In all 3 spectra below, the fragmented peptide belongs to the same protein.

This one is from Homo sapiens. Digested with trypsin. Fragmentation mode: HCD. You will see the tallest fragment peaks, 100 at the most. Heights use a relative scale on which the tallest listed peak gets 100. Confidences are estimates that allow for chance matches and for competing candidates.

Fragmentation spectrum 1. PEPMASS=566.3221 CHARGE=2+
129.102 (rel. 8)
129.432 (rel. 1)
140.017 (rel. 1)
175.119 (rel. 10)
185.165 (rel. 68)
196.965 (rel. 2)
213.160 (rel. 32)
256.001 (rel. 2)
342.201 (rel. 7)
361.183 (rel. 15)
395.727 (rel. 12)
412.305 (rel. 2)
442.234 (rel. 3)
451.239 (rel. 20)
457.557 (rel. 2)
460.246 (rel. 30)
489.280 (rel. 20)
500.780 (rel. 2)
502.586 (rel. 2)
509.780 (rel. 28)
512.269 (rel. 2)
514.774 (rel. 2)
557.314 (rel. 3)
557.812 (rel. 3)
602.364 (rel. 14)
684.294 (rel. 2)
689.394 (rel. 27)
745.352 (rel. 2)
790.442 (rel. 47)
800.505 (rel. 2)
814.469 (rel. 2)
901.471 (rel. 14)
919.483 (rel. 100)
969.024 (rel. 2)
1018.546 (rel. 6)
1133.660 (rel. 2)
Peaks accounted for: 175.119 y1; 361.183 y3; 489.280 y4; 602.364 y5; 689.394 y6; 790.442 y7; 395.727 y7^2+; 919.483 y8; 460.246 y8^2+; 1018.546 y9; 509.780 y9^2+; 213.160 b2; 342.201 b3; 901.471 y8-H2O; 451.239 y8-H2O^2+; 500.780 y9-H2O^2+; 512.269 b5-H2O; 185.165 a2; 557.314 precursor-H2O^2+; 557.812 precursor-NH3^2+
Proposed peptide: LVETSLKGER
Match probability: 99%

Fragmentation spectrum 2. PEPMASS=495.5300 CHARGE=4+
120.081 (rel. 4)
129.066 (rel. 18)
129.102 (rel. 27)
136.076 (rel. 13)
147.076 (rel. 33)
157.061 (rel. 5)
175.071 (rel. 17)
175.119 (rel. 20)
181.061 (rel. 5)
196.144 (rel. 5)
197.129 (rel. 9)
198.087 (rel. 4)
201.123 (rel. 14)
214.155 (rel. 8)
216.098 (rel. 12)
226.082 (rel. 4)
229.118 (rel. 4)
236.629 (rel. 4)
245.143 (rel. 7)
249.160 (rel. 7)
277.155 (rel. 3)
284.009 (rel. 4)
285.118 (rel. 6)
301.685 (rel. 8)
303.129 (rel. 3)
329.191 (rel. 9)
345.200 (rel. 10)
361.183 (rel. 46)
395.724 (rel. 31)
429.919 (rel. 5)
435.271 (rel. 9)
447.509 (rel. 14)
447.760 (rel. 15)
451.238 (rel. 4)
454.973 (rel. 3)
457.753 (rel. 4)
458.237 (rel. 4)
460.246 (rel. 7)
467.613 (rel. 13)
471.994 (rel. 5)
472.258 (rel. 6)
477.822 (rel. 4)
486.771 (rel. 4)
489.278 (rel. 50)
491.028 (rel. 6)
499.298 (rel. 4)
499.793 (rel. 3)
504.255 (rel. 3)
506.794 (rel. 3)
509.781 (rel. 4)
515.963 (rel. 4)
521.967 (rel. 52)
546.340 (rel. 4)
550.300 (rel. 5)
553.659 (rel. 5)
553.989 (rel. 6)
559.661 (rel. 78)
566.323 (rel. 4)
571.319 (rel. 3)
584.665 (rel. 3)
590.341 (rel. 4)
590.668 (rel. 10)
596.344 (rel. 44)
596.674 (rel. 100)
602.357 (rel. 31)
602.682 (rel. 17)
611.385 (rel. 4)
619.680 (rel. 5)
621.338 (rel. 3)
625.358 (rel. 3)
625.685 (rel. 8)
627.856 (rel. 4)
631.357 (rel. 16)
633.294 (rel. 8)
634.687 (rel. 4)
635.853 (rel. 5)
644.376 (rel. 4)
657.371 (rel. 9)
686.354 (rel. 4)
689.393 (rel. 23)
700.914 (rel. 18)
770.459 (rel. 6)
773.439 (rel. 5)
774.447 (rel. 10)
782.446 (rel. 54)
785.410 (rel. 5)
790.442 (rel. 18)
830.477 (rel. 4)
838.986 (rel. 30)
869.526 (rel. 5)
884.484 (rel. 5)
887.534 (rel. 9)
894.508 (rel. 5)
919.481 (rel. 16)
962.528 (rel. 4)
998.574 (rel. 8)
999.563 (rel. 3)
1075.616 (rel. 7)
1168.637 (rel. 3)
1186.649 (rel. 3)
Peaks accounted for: 175.119 y1; 361.183 y3; 489.278 y4; 245.143 y4^2+; 602.357 y5; 301.685 y5^2+; 689.393 y6; 345.200 y6^2+; 790.442 y7; 395.724 y7^2+; 919.481 y8; 460.246 y8^2+; 509.781 y9^2+; 566.323 y10^2+; 644.376 y11^2+; 429.919 y11^3+; 700.914 y12^2+; 467.613 y12^3+; 782.446 y13^2+; 521.967 y13^3+; 838.986 y14^2+; 559.661 y14^3+; 631.357 y16^3+; 175.071 b2; 303.129 b3; 236.629 y4-NH3^2+; 451.238 y8-H2O^2+; 635.853 y11-NH3^2+; 773.439 y13-H2O^2+; 830.477 y14-NH3^2+; 894.508 y15-NH3^2+; 157.061 b2-H2O; 285.118 b3-H2O; 147.076 a2; 491.028 precursor-H2O^4+; 198.087 internal-SQ-H2O; 201.123 internal-SL; 216.098 internal-SQ; 229.118 internal-VE; 249.160 internal-LY-CO; 277.155 internal-LY; 546.340 internal-LYLR; 136.076 Y immonium
Proposed peptide: SSQLYLRLVETSLKGER
Match probability: 99%

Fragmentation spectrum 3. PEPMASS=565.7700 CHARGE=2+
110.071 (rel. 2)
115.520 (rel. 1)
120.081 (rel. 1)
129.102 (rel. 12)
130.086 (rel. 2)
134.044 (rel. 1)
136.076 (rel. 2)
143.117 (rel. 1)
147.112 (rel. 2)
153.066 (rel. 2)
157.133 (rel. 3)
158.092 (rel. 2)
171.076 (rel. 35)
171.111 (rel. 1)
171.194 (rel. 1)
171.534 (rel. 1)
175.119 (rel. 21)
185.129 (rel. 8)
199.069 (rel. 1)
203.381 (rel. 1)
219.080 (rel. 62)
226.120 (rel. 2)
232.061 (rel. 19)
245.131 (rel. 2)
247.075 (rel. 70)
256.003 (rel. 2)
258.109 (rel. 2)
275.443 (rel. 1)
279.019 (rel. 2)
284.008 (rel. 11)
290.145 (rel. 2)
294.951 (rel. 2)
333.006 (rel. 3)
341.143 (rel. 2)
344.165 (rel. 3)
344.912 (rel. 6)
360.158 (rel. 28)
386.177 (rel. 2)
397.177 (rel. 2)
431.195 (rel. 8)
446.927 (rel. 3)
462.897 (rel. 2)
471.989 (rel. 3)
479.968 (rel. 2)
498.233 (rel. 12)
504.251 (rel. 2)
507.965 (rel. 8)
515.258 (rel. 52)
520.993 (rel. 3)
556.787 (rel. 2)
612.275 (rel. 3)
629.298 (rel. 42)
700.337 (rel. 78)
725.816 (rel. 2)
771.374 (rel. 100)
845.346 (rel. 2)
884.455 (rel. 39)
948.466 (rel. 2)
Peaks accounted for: 175.119 y1; 290.145 y2; 515.258 y4; 629.298 y5; 700.337 y6; 771.374 y7; 884.455 y8; 247.075 b2; 360.158 b3; 431.195 b4; 158.092 y1-NH3; 498.233 y4-NH3; 612.275 y5-NH3; 219.080 a2; 157.133 internal-LA-CO; 185.129 internal-LA; 226.120 internal-PQ; 245.131 internal-ML; 341.143 internal-PQD
Proposed peptide: DMLAANPQDR
Match probability: 90%

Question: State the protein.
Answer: Serine/threonine-protein kinase 35 (STK35, Q8TDR2).

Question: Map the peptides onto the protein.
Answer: SSQLYLRLVETSLKGER (284-300), LVETSLKGER (291-300), DMLAANPQDR (508-517).

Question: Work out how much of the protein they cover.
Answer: Covered: 27 of 534 residues = 5%.